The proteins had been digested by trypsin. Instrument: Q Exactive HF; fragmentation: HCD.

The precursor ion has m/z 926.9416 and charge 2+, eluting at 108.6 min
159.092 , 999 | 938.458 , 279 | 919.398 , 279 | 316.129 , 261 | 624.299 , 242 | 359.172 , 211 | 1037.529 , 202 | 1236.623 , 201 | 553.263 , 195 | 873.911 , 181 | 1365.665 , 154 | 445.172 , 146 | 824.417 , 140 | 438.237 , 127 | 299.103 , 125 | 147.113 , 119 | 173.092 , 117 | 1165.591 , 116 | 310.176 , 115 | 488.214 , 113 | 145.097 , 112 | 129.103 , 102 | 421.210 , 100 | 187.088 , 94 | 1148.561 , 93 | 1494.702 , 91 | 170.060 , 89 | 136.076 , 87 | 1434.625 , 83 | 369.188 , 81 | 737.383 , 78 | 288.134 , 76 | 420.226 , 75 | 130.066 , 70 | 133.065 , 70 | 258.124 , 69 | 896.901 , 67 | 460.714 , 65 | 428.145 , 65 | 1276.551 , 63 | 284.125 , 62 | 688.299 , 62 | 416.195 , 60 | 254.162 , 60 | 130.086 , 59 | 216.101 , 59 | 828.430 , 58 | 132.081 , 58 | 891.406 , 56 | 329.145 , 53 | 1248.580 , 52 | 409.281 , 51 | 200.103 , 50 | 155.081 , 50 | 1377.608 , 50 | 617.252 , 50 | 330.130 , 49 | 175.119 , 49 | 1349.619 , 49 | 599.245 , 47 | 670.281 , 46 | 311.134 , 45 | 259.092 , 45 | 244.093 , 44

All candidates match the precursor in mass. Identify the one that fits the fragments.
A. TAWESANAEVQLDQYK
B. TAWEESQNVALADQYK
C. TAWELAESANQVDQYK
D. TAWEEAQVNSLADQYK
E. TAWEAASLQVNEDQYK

Choice D, TAWEEAQVNSLADQYK.

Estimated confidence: secure
Peak assignments: 129.103 y1-H2O | 130.086 y1-NH3 | 136.076 Imm-Y | 145.097 a2 | 147.113 y1 | 155.081 b2-H2O | 159.092 Imm-W | 173.092 b2 | 200.103 int. AQ | 244.093 int. DQ | 258.124 int. AW | 259.092 int. EE | 288.134 int. WE-CO | 310.176 y2 | 311.134 int. EAQ-H2O | 316.129 int. WE | 329.145 int. EAQ | 330.130 int. EEA | 359.172 b3 | 420.226 y3-H2O | 421.210 y3-NH3 | 438.237 y3 | 445.172 int. WEE | 488.214 b4 | 553.263 y4 | 599.245 b5-H2O | 617.252 b5 | 624.299 y5 | 670.281 b6-H2O | 688.299 b6 | 737.383 y6 | 824.417 y7 | 938.458 y8 | 1037.529 y9 | 1148.561 y10-NH3 | 1165.591 y10 | 1236.623 y11 | 1365.665 y12 | 1494.702 y13